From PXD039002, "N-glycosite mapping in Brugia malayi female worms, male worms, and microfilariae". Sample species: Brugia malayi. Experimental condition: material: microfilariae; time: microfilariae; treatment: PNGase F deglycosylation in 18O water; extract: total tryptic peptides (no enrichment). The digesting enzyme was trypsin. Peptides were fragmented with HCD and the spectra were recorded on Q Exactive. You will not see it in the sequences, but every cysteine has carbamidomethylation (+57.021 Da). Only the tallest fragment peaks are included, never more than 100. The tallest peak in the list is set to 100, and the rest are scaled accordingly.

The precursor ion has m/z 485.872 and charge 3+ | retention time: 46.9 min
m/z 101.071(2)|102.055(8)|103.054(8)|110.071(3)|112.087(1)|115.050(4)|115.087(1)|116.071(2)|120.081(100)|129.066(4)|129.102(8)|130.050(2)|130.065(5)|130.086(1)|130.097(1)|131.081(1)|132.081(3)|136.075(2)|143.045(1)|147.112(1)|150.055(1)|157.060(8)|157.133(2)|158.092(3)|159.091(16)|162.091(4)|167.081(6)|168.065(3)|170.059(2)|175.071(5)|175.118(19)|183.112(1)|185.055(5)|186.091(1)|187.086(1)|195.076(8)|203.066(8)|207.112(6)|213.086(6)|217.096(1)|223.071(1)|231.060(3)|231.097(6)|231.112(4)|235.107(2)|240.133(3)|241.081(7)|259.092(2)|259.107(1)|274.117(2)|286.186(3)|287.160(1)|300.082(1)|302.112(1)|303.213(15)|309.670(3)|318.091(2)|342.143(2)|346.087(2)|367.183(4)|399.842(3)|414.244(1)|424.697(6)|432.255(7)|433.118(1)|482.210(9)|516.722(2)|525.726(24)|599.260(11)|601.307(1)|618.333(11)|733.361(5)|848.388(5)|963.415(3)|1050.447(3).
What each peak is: [(102.055, "a1"), (112.087, "imm. R-17"), (120.081, "imm. F"), (158.092, "y1-17"), (159.091, "imm. W"), (175.071, "internal SD-28"), (175.118, "y1"), (185.055, "internal SD-18"), (203.066, "internal SD"), (207.112, "internal FS-28"), (217.096, "internal FS-18"), (231.060, "internal DD"), (231.097, "a2"), (235.107, "internal FS"), (241.081, "b2-18"), (259.092, "b2"), (274.117, "internal DW-28"), (286.186, "y2-17"), (300.082, "internal SDD-18"), (302.112, "internal DW"), (303.213, "y2"), (309.670, "y4^2+"), (318.091, "internal SDD"), (346.087, "internal DDD"), (367.183, "y5^2+"), (399.842, "y9^3+"), (414.244, "y3-18"), (424.697, "y6^2+"), (432.255, "y3"), (433.118, "internal SDDD"), (482.210, "y7^2+"), (516.722, "y8-18^2+"), (525.726, "y8^2+"), (599.260, "y9^2+"), (601.307, "y4-17"), (618.333, "y4"), (733.361, "y5"), (848.388, "y6"), (963.415, "y7"), (1050.447, "y8")]
Sequences that fit:
- EEFSDDDWEKR: very strong, 99%
Chemical formula: C62H86N16O25 | Theoretical neutral mass: 1454.5950 Da | Backbone bonds with an ion: 9 of 10 | From protein: Calreticulin (bma-crt-1, A0A0J9XSV8)